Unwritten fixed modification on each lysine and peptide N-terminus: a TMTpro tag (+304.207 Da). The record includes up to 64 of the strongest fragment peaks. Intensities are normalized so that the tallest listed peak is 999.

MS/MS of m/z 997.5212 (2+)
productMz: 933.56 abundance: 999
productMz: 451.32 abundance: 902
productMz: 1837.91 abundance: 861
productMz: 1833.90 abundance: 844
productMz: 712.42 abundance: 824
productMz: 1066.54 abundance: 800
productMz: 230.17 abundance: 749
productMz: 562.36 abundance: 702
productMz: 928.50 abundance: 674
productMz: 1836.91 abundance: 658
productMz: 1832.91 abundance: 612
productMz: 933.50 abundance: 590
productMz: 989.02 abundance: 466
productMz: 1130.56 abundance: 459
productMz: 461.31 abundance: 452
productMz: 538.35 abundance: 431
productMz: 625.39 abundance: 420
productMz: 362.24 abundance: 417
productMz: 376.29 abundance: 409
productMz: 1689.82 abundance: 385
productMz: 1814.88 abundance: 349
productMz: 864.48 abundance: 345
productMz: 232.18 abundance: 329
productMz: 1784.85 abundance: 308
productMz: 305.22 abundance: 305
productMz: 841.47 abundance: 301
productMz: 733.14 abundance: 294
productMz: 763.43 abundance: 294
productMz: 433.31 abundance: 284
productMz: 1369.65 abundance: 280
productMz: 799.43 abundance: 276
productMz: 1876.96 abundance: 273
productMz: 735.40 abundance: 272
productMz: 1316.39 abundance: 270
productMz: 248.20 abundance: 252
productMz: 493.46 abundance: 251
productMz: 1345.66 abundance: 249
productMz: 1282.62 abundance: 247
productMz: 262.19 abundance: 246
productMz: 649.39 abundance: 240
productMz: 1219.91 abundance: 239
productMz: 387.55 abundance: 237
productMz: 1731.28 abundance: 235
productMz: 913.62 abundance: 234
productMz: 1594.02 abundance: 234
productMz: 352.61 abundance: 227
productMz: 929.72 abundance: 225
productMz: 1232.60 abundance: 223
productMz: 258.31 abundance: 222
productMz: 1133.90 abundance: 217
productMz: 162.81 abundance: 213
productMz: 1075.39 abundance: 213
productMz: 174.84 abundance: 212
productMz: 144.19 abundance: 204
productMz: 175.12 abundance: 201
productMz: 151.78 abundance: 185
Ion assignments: 451.32 = y(1); 538.35 = y(2); 625.39 = y(3); 712.42 = y(4); 841.47 = y(5); 928.50 = y(6); 1130.56 = y(8); 1345.66 = y(10); 362.24 = b(1); 461.31 = b(2); 562.36 = b(3); 649.39 = b(4); 763.43 = b(5); 864.48 = b(6); 1066.54 = b(8); 1282.62 = b(10); 1369.65 = b(11); 933.50 = b(7)-H2O; 433.31 = a(2); 305.22 = tag ion
Suggested sequence: GVTSNTSDSESSSK (secure)
Mods: only the fixed ones; Error: +9.1 ppm; Backbone bonds with an ion: 12 of 13; Species: Mus musculus; Observed mass: 1993.028 Da; Residues the ladder does not order: S7-D8

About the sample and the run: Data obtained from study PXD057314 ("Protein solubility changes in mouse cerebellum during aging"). The origin of the sample is Mus musculus. Conditions of this sample: run type: fraction series; material: cerebellum; fraction: 54. Peptides were produced with trypsin as the protease. Spectra were recorded on Orbitrap Exploris 480 using HCD fragmentation.